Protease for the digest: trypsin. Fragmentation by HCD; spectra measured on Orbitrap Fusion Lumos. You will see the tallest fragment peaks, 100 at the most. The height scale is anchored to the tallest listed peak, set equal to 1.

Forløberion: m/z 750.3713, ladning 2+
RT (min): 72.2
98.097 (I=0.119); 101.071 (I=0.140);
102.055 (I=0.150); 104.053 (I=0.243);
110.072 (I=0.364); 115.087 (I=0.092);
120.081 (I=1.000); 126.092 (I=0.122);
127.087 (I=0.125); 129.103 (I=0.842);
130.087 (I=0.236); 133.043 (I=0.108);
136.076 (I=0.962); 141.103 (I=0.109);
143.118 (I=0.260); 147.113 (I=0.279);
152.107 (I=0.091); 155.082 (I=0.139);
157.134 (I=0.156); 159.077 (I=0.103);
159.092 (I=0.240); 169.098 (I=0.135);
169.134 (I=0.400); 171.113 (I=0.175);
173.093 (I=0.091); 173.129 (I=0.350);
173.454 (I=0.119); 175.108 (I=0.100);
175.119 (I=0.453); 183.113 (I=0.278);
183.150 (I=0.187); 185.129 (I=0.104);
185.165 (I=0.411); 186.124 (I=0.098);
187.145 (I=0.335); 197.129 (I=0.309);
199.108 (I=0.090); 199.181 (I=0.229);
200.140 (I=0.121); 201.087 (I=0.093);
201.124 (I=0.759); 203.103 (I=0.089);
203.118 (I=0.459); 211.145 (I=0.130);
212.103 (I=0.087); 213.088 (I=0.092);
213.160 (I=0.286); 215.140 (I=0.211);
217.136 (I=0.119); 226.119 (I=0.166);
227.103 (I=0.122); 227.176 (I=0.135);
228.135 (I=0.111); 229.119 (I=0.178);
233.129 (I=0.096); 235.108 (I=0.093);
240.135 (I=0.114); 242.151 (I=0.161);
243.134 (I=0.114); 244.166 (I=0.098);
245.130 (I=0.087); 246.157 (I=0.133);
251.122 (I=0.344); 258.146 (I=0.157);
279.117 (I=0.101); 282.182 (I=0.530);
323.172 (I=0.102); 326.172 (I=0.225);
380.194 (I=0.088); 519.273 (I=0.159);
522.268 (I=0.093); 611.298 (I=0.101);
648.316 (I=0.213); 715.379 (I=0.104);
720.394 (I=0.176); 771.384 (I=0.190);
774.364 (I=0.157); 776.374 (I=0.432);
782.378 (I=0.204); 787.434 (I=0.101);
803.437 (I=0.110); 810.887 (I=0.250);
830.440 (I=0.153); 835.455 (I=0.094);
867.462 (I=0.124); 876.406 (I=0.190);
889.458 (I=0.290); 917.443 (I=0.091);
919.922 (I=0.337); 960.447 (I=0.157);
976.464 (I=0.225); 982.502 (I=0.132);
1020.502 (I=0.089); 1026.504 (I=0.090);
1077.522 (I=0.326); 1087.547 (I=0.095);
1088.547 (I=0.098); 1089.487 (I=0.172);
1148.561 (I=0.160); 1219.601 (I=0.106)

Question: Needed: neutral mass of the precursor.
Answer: First m/z − 1.00728, then × 2: 1498.728 Da.

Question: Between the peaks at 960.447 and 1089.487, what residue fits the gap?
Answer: With a residue mass of 129.043, glutamate (E) matches the gap of 129.040.

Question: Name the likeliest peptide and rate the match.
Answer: TLPVEWYYAAMR (confidence 0.99)

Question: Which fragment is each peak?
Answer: immonium E at 102.055, immonium M at 104.053, immonium Y at 136.076, immonium W at 159.092, y1 at 175.119, a2 at 187.145, b2-H2O at 197.129, b2 at 215.140, y5 at 611.298, y6 at 774.364, b7 at 889.458, y7 at 960.447, y8 at 1089.487

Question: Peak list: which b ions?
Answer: b2 and b7.

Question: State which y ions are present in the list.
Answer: y1, y5, y6, y7 and y8.

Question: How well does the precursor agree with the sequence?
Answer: Expected m/z 750.3712; deviation +0.1 ppm.

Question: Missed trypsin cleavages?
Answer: The peptide contains none.